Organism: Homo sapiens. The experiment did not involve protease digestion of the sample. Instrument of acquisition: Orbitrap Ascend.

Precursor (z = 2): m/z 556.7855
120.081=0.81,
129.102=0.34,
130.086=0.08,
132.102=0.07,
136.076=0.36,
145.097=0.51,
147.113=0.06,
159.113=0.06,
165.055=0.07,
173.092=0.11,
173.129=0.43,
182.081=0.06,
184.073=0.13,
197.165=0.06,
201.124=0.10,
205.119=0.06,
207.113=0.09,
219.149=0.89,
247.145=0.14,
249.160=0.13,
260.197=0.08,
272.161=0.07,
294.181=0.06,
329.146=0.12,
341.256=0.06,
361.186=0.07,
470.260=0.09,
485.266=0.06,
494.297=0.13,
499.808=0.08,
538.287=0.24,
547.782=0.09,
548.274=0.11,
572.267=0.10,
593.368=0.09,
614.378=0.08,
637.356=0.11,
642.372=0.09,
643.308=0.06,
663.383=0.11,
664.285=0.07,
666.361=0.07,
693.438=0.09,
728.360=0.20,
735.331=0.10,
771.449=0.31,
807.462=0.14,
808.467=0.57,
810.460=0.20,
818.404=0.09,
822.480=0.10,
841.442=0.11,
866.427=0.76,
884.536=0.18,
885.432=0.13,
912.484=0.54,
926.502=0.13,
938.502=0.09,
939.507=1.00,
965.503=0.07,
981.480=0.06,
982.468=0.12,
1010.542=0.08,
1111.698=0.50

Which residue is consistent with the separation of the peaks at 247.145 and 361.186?
The gap equals 114.041 and corresponds to asparagine (N), which has a residue mass of 114.043.

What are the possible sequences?
FVNDVKDYL
Match probability: 99%

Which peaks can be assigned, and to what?
219.149 -> a2 | 120.081 -> immonium F | 866.427 -> y7 | 136.076 -> immonium Y | 538.287 -> y4 | 247.145 -> b2 | 329.146 -> int VND | 637.356 -> y5 | 548.274 -> parent-NH3++ | 547.782 -> parent-H2O++ | 818.404 -> b7 | 361.186 -> b3 | 132.102 -> y1
Probably co-isolated: TAMDVVYALK, 2+, precursor 555.80. Ions: 147.113 -> y1 | 173.092 -> b2 | 260.197 -> y2 | 494.297 -> y4 | 593.368 -> y5 | 807.462 -> y7 | 938.502 -> y8